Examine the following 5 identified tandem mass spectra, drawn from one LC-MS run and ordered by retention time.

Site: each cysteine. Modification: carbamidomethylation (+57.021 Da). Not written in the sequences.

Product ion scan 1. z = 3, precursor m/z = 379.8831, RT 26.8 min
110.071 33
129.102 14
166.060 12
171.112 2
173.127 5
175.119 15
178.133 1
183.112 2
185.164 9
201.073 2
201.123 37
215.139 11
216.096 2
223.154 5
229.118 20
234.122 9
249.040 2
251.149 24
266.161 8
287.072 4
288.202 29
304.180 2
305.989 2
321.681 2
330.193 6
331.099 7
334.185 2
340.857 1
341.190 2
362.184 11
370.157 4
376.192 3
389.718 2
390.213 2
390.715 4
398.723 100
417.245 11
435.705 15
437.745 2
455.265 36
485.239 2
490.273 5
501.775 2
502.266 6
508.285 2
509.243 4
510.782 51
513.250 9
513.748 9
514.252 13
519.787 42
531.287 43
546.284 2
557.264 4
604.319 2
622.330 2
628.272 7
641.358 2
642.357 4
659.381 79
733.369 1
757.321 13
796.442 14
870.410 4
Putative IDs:
* VEIHKNELR [0.99]
Share of listed intensity explained: 73%
Organism: Homo sapiens
Peak assignments:
175.119	y1
288.202	y2
417.245	y3
531.287	y4
659.381	y5
330.193	y5²⁺
796.442	y6
398.723	y6²⁺
455.265	y7²⁺
519.787	y8²⁺
229.118	b2
304.180	b5²⁺
642.357	y5-NH3
321.681	y5-NH3²⁺
389.718	y6-H2O²⁺
390.213	y6-NH3²⁺
510.782	y8-H2O²⁺
201.123	a2
223.154	internal-IH-CO
251.149	internal-IH
266.161	internal-HK
508.285	internal-EIHK
509.243	internal-HKNE
110.071	imm H

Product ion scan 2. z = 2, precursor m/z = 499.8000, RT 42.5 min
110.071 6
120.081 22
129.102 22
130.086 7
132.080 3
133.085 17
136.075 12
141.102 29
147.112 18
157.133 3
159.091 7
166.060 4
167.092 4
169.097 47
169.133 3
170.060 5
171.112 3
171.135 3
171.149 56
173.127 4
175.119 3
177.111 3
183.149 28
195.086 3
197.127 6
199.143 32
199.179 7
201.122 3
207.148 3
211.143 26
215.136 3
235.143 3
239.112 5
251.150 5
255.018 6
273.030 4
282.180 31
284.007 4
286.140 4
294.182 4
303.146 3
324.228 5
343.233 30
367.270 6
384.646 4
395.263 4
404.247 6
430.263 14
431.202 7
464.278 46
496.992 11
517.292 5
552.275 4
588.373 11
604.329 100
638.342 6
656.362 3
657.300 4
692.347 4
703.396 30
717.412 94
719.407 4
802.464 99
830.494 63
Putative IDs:
* APLISSSPVK [0.90]
Share of listed intensity explained: 59%
Organism: Homo sapiens
Peak assignments:
147.112	y1
343.233	y3
430.263	y4
517.292	y5
604.329	y6
717.412	y7
830.494	y8
464.278	y9²⁺
169.097	b2
282.180	b3
395.263	b4
656.362	b7
129.102	y1-H2O
130.086	y1-NH3
638.342	b7-H2O
141.102	a2
367.270	a4
169.133	internal-PV-CO
173.127	internal-IS-CO
183.149	internal-PL-CO
197.127	internal-PV
201.122	internal-IS
211.143	internal-PL
324.228	internal-PLI

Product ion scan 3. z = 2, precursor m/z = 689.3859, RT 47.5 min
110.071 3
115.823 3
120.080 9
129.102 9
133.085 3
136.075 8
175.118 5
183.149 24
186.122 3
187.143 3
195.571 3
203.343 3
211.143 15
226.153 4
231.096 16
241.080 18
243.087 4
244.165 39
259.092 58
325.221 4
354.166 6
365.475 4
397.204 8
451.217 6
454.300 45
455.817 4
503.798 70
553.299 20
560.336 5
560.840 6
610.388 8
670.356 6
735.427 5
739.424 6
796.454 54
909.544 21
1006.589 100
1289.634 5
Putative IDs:
* EELPLGEGVPLPK [0.99]
Share of listed intensity explained: 87%
Organism: Homo sapiens
Peak assignments:
244.165	y2
454.300	y4
610.388	y6
796.454	y8
909.544	y9
1006.589	y10
503.798	y10²⁺
560.336	y11²⁺
259.092	b2
129.102	y1-H2O
226.153	y2-H2O
241.080	b2-H2O
354.166	b3-H2O
451.217	b4-H2O
231.096	a2
183.149	internal-LP-CO
211.143	internal-LP
397.204	internal-PLGE
553.299	internal-PLGEGV
560.840	y11²⁺+i

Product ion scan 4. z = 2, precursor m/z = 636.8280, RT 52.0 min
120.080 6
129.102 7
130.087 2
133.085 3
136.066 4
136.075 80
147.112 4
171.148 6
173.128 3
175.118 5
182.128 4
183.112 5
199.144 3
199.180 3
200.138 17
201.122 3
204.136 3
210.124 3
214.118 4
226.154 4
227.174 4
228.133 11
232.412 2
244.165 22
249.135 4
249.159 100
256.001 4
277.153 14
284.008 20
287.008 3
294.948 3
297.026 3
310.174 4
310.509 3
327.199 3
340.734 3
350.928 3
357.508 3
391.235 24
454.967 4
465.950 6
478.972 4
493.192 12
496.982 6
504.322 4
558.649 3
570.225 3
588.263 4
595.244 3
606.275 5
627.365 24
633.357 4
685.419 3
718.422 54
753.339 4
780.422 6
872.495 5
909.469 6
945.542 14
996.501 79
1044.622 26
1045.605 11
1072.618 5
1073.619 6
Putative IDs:
* YISEFEIFPK [0.99]
Share of listed intensity explained: 55%
Organism: Homo sapiens
Peak assignments:
147.112	y1
244.165	y2
391.235	y3
504.322	y4
633.357	y5
780.422	y6
909.469	y7
996.501	y8
277.153	b2
129.102	y1-H2O
130.087	y1-NH3
226.154	y2-H2O
249.159	a2
173.128	internal-IS-CO
183.112	internal-IS-H2O
201.122	internal-IS
493.192	internal-SEFE
120.080	imm F
136.075	imm Y

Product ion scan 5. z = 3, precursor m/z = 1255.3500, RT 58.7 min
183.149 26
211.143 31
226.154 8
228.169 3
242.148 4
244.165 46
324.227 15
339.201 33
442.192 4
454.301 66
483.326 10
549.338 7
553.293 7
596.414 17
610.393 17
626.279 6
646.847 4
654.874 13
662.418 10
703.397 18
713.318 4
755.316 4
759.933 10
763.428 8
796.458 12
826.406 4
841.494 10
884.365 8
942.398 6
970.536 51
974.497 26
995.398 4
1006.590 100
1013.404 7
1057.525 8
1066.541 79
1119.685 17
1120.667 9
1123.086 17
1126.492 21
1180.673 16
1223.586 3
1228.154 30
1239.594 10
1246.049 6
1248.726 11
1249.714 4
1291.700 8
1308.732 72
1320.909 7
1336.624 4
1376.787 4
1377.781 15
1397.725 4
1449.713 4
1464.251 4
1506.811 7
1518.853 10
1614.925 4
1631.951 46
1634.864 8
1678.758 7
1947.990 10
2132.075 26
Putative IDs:
* KQLIINMEPLQPLLPSPSEQEEELPLGEGVPLPK isolated at M+1 [0.90]
Share of listed intensity explained: 85%
Organism: Homo sapiens
Peak assignments:
244.165	y2
454.301	y4
610.393	y6
796.458	y8
1006.590	y10
1119.685	y11
1248.726	y12
1377.781	y13
1506.811	y14
1634.864	y15
1947.990	y18
974.497	y18²⁺
2132.075	y20
1066.541	y20²⁺
1123.086	y21²⁺
1228.154	y23²⁺
483.326	b4
596.414	b5
841.494	b7
970.536	b8
1180.673	b10
1308.732	b11
654.874	b11²⁺
703.397	b12²⁺
1518.853	b13
759.933	b13²⁺
1631.951	b14
226.154	y2-H2O
1057.525	y20-H2O²⁺
1291.700	b11-NH3
1614.925	b14-NH3
183.149	internal-PL-CO
211.143	internal-PL
242.148	internal-QL
324.227	internal-PLL
339.201	internal-PLQ
442.192	internal-PSEQ
549.338	internal-PLQPL
626.279	internal-PSPSEQ

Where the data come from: The sample derives from Homo sapiens. The fragmentation method was HCD.